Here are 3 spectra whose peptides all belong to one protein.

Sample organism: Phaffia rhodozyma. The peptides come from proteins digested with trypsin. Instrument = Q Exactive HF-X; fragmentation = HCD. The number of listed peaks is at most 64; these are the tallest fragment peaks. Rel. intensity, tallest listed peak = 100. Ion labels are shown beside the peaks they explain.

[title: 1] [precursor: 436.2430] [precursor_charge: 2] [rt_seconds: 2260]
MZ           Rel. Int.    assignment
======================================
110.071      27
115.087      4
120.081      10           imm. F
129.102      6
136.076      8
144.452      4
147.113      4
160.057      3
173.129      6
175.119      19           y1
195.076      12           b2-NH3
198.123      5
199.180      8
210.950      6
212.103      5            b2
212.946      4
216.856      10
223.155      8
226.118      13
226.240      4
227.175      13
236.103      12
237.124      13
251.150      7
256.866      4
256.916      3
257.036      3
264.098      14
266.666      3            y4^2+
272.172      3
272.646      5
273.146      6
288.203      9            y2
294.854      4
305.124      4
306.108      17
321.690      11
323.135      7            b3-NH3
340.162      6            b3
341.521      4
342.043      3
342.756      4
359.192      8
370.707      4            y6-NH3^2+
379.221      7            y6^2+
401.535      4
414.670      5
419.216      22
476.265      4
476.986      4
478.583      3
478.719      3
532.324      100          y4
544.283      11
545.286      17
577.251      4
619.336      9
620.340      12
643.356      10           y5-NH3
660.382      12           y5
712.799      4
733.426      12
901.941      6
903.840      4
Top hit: NPQPFLR
Certainty: 98%
Could also be: none

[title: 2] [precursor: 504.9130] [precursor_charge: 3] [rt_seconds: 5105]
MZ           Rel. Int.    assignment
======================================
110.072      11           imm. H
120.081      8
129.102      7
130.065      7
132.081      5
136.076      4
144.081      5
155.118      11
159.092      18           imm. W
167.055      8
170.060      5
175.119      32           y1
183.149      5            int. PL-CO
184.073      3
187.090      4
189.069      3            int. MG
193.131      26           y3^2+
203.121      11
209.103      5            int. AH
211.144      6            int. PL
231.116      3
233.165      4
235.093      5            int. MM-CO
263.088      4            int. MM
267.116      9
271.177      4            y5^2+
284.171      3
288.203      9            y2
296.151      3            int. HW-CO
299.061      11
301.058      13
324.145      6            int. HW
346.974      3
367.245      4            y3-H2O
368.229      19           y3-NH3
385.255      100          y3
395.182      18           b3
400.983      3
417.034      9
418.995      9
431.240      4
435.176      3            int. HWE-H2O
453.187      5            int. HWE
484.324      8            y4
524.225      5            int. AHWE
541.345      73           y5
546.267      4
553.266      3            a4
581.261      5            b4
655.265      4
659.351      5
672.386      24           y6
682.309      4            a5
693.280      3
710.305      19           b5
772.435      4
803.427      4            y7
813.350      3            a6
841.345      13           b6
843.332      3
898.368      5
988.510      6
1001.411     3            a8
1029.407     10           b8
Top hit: WAHWEMMGVPLR
Certainty: 99%
Could also be: none

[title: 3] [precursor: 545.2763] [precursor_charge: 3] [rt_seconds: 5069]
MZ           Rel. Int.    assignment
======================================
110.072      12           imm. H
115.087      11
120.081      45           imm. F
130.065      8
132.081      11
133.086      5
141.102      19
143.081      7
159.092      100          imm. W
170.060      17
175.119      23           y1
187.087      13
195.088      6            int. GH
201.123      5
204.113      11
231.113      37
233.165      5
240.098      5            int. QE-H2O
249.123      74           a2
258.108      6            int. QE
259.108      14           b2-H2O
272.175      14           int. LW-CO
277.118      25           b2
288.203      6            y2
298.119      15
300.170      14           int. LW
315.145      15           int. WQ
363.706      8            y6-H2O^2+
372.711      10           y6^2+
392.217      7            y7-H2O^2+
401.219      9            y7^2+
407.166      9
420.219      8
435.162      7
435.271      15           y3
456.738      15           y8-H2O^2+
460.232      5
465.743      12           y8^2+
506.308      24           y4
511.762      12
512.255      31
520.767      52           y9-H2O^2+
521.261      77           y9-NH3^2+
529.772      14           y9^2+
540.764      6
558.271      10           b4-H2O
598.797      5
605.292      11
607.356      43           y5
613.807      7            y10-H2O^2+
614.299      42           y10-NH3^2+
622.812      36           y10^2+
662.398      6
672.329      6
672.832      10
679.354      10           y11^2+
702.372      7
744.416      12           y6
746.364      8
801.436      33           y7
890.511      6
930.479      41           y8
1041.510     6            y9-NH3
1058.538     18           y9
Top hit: EFLWQEGHTAFLR
Certainty: 99%
Could also be: none

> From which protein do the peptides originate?
proline--tRNA ligase (A0A0F7SWX8).

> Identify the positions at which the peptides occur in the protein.
NPQPFLR (357-363), EFLWQEGHTAFLR (366-378), WAHWEMMGVPLR (555-566).

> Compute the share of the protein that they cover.
Of 719 residues, they cover 32 (4%).